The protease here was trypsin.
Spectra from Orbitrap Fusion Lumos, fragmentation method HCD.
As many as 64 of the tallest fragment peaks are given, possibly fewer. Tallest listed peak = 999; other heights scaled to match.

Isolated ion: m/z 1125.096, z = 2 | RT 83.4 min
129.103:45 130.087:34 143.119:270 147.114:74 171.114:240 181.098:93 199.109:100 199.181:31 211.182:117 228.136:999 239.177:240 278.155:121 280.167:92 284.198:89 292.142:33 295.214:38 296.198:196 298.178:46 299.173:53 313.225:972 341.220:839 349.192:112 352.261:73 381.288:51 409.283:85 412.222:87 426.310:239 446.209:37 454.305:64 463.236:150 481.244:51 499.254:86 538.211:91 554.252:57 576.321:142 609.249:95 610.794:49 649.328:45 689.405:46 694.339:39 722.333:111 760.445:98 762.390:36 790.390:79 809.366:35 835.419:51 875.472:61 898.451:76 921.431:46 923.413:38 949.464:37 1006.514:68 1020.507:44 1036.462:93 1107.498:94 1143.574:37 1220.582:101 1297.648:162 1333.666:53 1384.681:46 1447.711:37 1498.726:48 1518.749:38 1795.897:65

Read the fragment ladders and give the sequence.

The precursor at m/z 1125.096 with charge 2+ has a neutral mass of 2248.177 Da.

The y series is read from the C-terminus and starts from water plus a proton (19.018):
y1 147.114: +128.096 = K
y2 278.155: +131.041 = M
y3 349.192: +71.037 = A
y4 463.236: +114.044 = N
y5 576.321: +113.085 = L/I
y6 689.405: +113.084 = L/I
y7 760.445: +71.040 = A
y8 875.472: +115.027 = D
y9 1006.514: +131.042 = M
y10 1143.574: +137.060 = H
y12 1297.648: +154.074 = maybe G + P; order not shown
y13 1384.681: +87.033 = S
y14 1498.726: +114.045 = N
y? 1795.897: +297.171 = an unassigned stretch
From the last y ion to the whole peptide (MH+): 453.29 = an unassigned stretch

We read the b series from the N-terminus, starting from a proton (1.007):
b2 171.114: +170.107 = maybe A + V, or G + L/I; order not shown
b3 228.136: +57.022 = G
b4 341.220: +113.084 = L/I
b5 454.305: +113.085 = L/I

So far the sequence reads (170.107 Da)GLL(297.171 Da)NS(154.074 Da)HMDALLNAMK, with masses in place of the unread parts. Each L may be isoleucine.

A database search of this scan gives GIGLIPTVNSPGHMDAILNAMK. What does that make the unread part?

The gap of 170.107 is GI, calculated 170.106.
The gap of 297.171 is PTV, calculated 297.169.
The gap of 154.074 is PG, calculated 154.074.
Its calculated mass is 2248.171 Da, and the precursor gives 2248.177.

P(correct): 99%
Peak identities: 129.103 (y1-H2O) | 130.087 (y1-NH3) | 143.119 (a2) | 147.114 (y1) | 171.114 (b2) | 181.098 (internal-PT-H2O) | 199.109 (internal-PT) | 228.136 (b3) | 278.155 (y2) | 280.167 (internal-PTV-H2O) | 284.198 (internal-IGL) | 292.142 (internal-PGH) | 298.178 (internal-PTV) | 299.173 (internal-LNA) | 313.225 (a4) | 341.220 (b4) | 349.192 (y3) | 412.222 (internal-PTVN) | 426.310 (a5) | 446.209 (y4-NH3) | 454.305 (b5) | 463.236 (y4) | 499.254 (internal-PTVNS) | 538.211 (internal-PGHMD) | 576.321 (y5) | 609.249 (internal-PGHMDA) | 649.328 (y12^2+) | 689.405 (y6) | 760.445 (y7) | 790.390 (y15-H2O^2+) | 875.472 (y8) | 898.451 (y17^2+) | 1006.514 (y9) | 1143.574 (y10) | 1297.648 (y12) | 1384.681 (y13) | 1498.726 (y14) | 1795.897 (y17)